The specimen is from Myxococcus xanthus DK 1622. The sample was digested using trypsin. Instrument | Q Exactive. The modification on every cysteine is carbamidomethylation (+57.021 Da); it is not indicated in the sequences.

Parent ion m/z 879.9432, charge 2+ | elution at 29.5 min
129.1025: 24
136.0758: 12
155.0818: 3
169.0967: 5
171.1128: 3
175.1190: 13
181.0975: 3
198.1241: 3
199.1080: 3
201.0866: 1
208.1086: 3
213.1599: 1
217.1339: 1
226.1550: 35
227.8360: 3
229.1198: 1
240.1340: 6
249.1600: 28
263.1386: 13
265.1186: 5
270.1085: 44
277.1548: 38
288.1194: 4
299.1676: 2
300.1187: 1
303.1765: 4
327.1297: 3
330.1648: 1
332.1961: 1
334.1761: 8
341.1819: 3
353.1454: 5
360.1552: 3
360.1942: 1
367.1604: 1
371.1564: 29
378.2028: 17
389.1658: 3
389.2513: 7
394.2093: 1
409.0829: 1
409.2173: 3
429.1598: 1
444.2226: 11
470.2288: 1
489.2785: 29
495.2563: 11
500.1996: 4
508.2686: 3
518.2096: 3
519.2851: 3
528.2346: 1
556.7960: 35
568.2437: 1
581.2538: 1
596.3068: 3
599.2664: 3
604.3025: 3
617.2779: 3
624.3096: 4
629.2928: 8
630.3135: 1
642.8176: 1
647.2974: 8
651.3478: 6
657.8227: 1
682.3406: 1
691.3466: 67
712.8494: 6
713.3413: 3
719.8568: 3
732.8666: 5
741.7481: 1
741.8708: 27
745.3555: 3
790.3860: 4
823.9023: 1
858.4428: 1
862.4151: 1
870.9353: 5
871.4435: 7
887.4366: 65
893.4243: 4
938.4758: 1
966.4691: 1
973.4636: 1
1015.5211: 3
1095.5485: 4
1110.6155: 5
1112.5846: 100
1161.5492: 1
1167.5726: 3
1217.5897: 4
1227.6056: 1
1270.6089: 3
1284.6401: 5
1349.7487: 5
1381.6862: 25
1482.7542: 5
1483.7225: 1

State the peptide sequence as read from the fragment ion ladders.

A precursor at m/z 879.9432 with charge 2+ means a neutral mass of 1757.872 Da.

y ladder (C-terminus first), start = water + proton (19.018):
y1 175.1190: +156.1012 = R
y2 303.1765: +128.0575 = Q
y4 489.2785: +186.1020 = a gap that fits S + V (order open)
y5 604.3025: +115.0240 = D
y6 790.3860: +186.0835 = W
y7 887.4366: +97.0506 = P
y9 1112.5846: +225.1480 = a gap that fits K + P (order open)
y10 1227.6056: +115.0210 = D
y11 1284.6401: +57.0345 = G
y12 1381.6862: +97.0461 = P
What is left from the last y ion to MH+: 377.19 = an unassigned stretch

We read the b series from the N-terminus, starting from a proton (1.007):
b2 277.1548: +276.1475 = a gap that fits L/I + Y (order open)
b3 378.2028: +101.0480 = T
b(n) 647.2974: +269.0946 = an unassigned stretch
b(n) 1270.6089: +623.3115 = an unassigned stretch

Partial sequence: [gap 276.1475]TPGD[gap 225.1480]PWD[gap 186.1020]QR.

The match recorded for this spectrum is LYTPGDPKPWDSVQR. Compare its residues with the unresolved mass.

- LY: calculated 276.147, observed 276.1475
- PK: calculated 225.148, observed 225.1480
- SV: calculated 186.100, observed 186.1020
Peptide mass: 1757.874 Da (calculated).

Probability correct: 99%
Marked peaks: 1112.5846 (y9), 691.3466 (y12^2), 887.4366 (y7), 270.1085 (int(PGD)), 277.1548 (b2), 556.7960 (y9^2), 226.1550 (int(PK)), 371.1564 (int(TPGD)), 489.2785 (y4), 249.1600 (a2), 741.8708 (y13^2), 1381.6862 (y12), 378.2028 (b3), 175.1190 (y1), 136.0758 (imm Y), 495.2563 (int(PGDPK)), 444.2226 (y7^2), 629.2928 (b6-H2O), 647.2974 (b6), 871.4435 (precursor-H2O^2 isotope), 870.9353 (precursor-H2O^2), 732.8666 (y13-H2O^2), 1284.6401 (y11), 265.1186 (int(YT)), 790.3860 (y6), 303.1765 (y2), 1095.5485 (y9-NH3), 624.3096 (int(PKPWD)), 719.8568 (b13-H2O^2), 508.2686 (y8^2), 181.0975 (int(TP-H2O)), 171.1128 (int(TP-CO)), 1270.6089 (b11), 604.3025 (y5), 199.1080 (int(TP)), 341.1819 (int(DPK)), 155.0818 (int(PG)), 360.1942 (b3-H2O), 682.3406 (y12-H2O^2), 1227.6056 (y10), 367.1604 (int(PGDP)), 642.8176 (y11^2)